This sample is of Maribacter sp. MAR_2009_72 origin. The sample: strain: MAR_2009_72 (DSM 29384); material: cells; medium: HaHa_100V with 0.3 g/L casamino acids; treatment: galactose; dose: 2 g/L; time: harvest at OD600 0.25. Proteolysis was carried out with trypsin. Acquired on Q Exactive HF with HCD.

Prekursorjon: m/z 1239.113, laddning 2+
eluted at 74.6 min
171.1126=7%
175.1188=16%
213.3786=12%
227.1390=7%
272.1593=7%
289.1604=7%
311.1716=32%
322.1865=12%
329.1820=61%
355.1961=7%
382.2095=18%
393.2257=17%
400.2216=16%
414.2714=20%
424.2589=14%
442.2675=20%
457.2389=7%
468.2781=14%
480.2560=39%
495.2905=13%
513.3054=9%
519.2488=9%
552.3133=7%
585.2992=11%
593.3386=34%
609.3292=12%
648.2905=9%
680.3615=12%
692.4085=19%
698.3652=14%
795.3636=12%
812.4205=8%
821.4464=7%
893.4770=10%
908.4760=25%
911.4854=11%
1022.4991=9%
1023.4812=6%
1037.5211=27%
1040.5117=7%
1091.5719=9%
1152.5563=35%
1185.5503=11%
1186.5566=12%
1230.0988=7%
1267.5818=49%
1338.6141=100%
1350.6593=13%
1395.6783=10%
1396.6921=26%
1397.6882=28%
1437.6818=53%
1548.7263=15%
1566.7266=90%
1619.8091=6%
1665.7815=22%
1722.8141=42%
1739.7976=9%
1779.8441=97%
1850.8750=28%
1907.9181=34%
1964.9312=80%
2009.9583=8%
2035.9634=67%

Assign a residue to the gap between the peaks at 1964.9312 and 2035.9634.
The two peaks differ by 71.0322; this matches alanine (A), residue mass 71.0371.

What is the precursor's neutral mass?
2476.211 Da, which is the difference m/z − 1.00728 multiplied by 2.

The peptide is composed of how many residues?
26 residues.

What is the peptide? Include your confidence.
SAIGIAGGAGGVEVADDESEVLSAFR (firm, 99%)

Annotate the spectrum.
{"y12": 1338.6141, "y17": 1779.8441, "y14": 1566.7266, "y20": 1964.9312, "y21": 2035.9634, "b4": 329.1820, "y13": 1437.6818, "y11": 1267.5818, "y16": 1722.8141, "y4": 480.2560, "y10": 1152.5563, "y19": 1907.9181, "y5": 593.3386, "b4-18": 311.1716, "y18": 1850.8750, "y9": 1037.5211, "y8": 908.4760, "y15": 1665.7815, "a5": 414.2714, "b5": 442.2675, "y6": 692.4085, "y3": 393.2257, "y1": 175.1188, "y14-18": 1548.7263, "b5-18": 424.2589, "b6-18": 495.2905, "b9-18": 680.3615, "y2": 322.1865, "b8-18": 609.3292, "b12": 911.4854, "b12-18": 893.4770, "b6": 513.3054, "b11": 812.4205, "parent-18^2": 1230.0988, "y7": 821.4464, "b3": 272.1593, "internal IG": 171.1126, "b7-18": 552.3133}

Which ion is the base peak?
What appears at m/z 1338.6141 is y12, namely the last 12 residues (ADDESEVLSAFR), charge 1+.

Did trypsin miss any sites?
Count: 0.

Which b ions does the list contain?
b3, b4, b5, b6, b11 and b12.